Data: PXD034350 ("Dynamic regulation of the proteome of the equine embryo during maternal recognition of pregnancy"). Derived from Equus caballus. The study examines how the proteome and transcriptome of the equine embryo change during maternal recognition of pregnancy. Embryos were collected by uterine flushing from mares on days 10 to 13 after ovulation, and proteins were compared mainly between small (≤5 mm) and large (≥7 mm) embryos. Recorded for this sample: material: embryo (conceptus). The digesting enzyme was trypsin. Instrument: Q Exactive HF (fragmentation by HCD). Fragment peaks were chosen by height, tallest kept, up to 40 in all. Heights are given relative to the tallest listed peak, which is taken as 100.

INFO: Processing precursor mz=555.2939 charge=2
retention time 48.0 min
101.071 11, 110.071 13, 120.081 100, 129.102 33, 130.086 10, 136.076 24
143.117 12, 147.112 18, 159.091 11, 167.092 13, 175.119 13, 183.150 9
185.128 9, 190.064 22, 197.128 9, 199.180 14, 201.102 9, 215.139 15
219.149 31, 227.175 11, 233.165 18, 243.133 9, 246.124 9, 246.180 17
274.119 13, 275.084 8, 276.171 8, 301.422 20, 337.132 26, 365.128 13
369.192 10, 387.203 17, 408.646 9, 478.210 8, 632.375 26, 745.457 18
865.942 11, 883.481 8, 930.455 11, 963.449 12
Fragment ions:
- F immonium, 120.081
- y1-H2O, 129.102
- y1-NH3, 130.086
- y1, 147.112
- W immonium, 159.091
- a1, 190.064
- SW-CO internal, 246.124
- y2, 246.180
- SW internal, 274.119
- a2, 337.132
- b2, 365.128
- LSW-H2O internal, 369.192
- LSW internal, 387.203
- b3, 478.210
- y5, 632.375
- y6, 745.457
Best hit: (+57.02)-C(+57.02)FLSWLVK (confidence 50%)